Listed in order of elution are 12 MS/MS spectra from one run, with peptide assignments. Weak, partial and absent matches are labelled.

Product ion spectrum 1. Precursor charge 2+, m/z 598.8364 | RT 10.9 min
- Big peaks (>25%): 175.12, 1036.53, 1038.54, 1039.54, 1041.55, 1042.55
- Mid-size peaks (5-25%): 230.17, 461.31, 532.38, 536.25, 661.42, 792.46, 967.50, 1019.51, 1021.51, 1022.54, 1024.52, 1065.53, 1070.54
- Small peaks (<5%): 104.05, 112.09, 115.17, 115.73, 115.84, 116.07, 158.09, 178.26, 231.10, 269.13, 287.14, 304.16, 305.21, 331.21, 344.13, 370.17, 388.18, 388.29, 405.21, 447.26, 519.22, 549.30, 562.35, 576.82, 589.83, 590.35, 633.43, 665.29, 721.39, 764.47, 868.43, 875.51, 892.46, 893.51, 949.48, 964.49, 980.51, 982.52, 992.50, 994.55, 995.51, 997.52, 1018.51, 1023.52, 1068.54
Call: [+42.0106]-M[+15.9949]AK[+304.2071]VTER (confidence 35%)
Peaks accounted for: 104.05 imm. M; 112.09 imm. R-NH3; 158.09 y1-NH3; 175.12 y1; 287.14 y2-NH3; 304.16 y2; 305.21 cleaved tag; 388.18 y3-NH3; 405.21 y3; 447.26 b5²⁺; 589.83 p-H2O²⁺; 764.47 a4; 792.46 b4; 875.51 b5-H2O; 893.51 b5

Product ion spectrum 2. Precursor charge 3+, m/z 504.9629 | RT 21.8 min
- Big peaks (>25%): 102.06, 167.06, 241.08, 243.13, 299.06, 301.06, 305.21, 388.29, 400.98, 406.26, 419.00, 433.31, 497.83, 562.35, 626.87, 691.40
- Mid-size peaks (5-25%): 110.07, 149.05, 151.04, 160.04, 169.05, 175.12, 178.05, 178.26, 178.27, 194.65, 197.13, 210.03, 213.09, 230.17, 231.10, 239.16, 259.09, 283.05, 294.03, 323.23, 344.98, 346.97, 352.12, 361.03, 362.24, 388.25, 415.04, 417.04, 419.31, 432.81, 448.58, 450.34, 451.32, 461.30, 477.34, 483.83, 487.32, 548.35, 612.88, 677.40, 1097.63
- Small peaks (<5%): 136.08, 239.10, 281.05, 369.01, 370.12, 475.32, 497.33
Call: no reliable match

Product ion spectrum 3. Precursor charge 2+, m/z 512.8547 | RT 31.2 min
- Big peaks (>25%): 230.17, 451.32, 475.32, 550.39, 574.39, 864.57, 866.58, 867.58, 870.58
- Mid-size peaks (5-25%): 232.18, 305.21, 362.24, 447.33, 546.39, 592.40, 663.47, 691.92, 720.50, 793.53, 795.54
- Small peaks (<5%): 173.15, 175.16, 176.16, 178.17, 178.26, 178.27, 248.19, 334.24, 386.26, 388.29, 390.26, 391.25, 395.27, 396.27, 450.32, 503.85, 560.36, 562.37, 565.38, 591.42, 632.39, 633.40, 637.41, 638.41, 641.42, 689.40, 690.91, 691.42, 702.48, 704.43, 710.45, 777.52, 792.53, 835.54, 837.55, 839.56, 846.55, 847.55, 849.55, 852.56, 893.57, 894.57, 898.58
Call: unknown

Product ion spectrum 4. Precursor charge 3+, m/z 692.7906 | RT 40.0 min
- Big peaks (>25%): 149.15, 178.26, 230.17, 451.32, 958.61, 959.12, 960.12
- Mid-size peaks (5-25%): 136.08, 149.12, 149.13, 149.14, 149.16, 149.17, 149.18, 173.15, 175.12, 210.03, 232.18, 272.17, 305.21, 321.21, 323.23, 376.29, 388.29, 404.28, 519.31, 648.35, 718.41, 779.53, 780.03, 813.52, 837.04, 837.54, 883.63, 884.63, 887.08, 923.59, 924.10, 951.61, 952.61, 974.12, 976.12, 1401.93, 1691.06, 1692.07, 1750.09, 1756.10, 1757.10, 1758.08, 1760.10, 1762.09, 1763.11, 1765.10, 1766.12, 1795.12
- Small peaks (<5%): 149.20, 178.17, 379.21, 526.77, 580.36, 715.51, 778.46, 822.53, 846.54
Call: [+304.2071]-VDELK[+304.2071]K[+304.2071]K[+304.2071] (confidence 70%)
Peaks accounted for: 305.21 cleaved tag; 376.29 a1; 404.28 b1; 451.32 y1; 519.31 b2; 648.35 b3; 779.53 y5²⁺; 780.03 y5²⁺+i; 813.52 b6²⁺; 837.04 y6²⁺; 837.54 y6²⁺+i; 883.63 y2; 884.63 y2+i

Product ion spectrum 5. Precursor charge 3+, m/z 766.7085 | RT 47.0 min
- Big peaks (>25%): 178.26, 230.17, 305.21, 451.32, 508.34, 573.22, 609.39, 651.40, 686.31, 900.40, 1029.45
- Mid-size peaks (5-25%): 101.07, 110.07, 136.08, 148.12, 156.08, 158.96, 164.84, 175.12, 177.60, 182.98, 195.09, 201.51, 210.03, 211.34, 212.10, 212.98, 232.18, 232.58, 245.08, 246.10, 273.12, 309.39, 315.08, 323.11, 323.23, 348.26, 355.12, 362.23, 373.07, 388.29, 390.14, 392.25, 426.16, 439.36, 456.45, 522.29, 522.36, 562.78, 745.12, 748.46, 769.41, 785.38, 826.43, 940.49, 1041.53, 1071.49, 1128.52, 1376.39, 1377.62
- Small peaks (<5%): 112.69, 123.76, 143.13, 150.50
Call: unidentified

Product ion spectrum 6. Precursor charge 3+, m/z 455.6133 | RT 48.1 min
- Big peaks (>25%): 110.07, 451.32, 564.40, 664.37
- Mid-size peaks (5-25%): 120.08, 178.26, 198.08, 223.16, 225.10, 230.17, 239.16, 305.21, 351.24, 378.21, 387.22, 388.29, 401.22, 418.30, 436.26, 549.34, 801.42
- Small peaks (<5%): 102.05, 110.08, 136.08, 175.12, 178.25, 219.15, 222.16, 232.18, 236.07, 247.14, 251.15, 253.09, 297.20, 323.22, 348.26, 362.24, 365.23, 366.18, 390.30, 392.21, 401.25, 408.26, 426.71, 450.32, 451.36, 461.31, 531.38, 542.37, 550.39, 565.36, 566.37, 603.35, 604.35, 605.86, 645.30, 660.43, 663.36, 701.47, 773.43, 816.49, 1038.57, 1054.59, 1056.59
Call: unassigned

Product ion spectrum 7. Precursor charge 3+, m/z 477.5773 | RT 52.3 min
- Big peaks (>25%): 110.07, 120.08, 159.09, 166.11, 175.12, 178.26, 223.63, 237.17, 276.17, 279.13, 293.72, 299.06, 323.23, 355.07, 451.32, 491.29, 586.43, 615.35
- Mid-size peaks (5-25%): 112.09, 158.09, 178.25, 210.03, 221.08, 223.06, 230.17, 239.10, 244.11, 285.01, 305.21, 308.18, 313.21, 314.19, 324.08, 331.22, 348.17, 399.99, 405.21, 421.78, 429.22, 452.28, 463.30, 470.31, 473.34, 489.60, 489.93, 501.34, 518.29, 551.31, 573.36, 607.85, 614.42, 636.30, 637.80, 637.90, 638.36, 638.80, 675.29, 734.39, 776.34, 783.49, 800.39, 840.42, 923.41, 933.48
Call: [+304.2071]-WFTMDDRR (confidence 75%)
Peaks accounted for: 112.09 imm. R-NH3; 120.08 imm. F; 158.09 y1-NH3; 159.09 imm. W; 166.11 y2²⁺; 175.12 y1; 223.63 y3²⁺; 305.21 cleaved tag; 313.21 y2-H2O; 314.19 y2-NH3; 331.22 y2; 429.22 y3-NH3; 463.30 a1; 491.29 b1; 638.36 b2; 675.29 y5-NH3; 776.34 y6-NH3; 923.41 y7-NH3

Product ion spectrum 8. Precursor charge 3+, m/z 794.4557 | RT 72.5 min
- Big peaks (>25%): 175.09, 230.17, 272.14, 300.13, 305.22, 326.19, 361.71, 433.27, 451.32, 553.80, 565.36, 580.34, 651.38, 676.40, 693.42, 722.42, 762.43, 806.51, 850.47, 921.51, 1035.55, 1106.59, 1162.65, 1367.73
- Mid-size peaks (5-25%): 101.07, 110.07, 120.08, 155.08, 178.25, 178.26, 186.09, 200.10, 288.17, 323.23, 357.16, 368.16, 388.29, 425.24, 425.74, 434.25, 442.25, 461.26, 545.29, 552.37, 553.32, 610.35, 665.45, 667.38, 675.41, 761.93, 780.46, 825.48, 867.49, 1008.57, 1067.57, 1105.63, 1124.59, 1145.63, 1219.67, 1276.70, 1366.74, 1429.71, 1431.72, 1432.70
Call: none found

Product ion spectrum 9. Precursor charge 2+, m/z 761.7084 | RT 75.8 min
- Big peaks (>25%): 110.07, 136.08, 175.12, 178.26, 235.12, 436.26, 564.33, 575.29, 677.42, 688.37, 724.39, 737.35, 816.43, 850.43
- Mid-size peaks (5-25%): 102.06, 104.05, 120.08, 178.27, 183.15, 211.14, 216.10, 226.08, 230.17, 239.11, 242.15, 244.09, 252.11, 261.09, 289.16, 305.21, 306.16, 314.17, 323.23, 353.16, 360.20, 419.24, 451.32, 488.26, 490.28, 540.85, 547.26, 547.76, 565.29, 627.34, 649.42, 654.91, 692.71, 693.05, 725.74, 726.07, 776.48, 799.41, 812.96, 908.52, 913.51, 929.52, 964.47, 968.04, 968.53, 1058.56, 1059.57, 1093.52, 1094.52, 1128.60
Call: unassigned
A peptide near this m/z would explain some peaks: [+304.2071]-MEGDLNEMEIQLSQANR, charge 3, m/z 761.38; its peaks: 175.12 y1; 289.16 y2; 360.20 y3; 488.26 y4; 565.29 b2; 575.29 y5; 688.37 y6; 737.35 b4; 816.43 y7; 850.43 b5; 929.52 y8; 964.47 b6; 1058.56 y9; 1093.52 b7

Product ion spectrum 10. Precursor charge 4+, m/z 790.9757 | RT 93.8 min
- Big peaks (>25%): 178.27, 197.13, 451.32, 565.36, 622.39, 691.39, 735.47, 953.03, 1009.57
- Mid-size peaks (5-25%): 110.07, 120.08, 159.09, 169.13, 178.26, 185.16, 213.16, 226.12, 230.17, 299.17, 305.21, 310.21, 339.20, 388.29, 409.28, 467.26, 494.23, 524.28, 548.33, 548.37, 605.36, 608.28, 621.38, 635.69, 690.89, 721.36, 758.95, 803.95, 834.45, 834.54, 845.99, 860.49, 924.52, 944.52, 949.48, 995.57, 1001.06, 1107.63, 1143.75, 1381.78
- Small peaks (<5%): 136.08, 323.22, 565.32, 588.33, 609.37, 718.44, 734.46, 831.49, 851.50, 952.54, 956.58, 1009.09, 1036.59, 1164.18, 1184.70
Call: no reliable match

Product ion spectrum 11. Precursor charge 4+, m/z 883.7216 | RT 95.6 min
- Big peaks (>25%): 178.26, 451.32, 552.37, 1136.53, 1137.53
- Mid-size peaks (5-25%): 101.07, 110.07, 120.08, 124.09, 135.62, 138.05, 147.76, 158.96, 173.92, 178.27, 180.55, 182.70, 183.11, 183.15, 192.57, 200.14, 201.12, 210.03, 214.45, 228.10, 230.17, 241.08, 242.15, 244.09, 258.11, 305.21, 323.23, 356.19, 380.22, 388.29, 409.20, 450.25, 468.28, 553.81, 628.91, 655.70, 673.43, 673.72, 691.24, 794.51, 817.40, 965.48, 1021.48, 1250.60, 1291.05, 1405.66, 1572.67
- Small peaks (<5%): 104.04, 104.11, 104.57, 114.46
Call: none found

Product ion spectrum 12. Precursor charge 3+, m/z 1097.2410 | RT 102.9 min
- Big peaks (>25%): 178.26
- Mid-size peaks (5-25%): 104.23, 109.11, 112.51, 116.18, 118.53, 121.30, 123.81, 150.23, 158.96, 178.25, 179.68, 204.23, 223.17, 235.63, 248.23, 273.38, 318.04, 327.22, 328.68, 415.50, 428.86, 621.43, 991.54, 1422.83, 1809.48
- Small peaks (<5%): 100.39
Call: no reliable match

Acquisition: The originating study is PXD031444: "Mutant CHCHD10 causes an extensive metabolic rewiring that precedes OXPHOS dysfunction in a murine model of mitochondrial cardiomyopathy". The sample analysed here came from Mus musculus. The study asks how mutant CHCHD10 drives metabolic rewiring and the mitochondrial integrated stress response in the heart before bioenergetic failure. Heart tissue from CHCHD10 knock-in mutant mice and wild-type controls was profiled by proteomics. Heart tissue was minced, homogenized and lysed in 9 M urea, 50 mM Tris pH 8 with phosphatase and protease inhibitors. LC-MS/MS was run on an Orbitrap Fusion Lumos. Sample conditions: material: heart. Proteins were cut into peptides with trypsin. Fragmentation was carried out by HCD, with Orbitrap Fusion Lumos as the instrument.